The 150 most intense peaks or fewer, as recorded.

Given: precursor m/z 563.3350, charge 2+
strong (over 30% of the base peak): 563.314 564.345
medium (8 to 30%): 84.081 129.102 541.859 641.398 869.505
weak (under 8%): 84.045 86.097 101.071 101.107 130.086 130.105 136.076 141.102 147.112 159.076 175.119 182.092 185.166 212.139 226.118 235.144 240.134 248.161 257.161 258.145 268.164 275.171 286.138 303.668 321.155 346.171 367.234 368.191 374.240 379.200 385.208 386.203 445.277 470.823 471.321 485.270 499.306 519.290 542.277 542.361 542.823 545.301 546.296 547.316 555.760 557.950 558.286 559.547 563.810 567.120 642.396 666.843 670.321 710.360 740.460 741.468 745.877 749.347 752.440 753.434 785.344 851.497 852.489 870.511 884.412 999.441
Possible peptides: {"[Carbamidomethyl]-AKEVPVAVQK": "fairly high, 85%"}
Mods: carbamidomethylation on the N-terminus
Formula: C50H88N14O15
Matched intensity: 35%
Cleavages seen: 8 of 9
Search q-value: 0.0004
Measured neutral mass: 1124.655 Da
Annotated peaks:
ion	m/z
y1-H2O+	129.102
K-NH3 immonium	84.081
y6+	641.398
y8+	869.505
b2+	257.161
a1+	101.071
y6+ 13C	642.396
y1+	147.112
b3+	386.203
y7+	740.460
y8+ 13C	870.511
y2-NH3+	258.145
y1-NH3+	130.086
y4+	445.277
y2+	275.171
y7+ 13C	741.468
y3+	374.240
int VPVA	367.234
b8+	851.497
int PVA	268.164
y9++	499.306
K immonium	101.107
b4+	485.270
E-H2O immonium	84.045
b2-NH3+	240.134
b3-H2O+	368.191
y8-NH3+	852.489
y1-H2O+ 13C	130.105

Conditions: The sample is from Burkholderia sp. H5.7(2011). The sample: strain: SRS-46; genome: SAMN08567954; material: cells; treatment: uranyl nitrate; dose: 1000 µM uranium; time: 1 day; medium: 4 M medium with 0.04% yeast extract. The digest was prepared with trypsin. The data come from Q Exactive.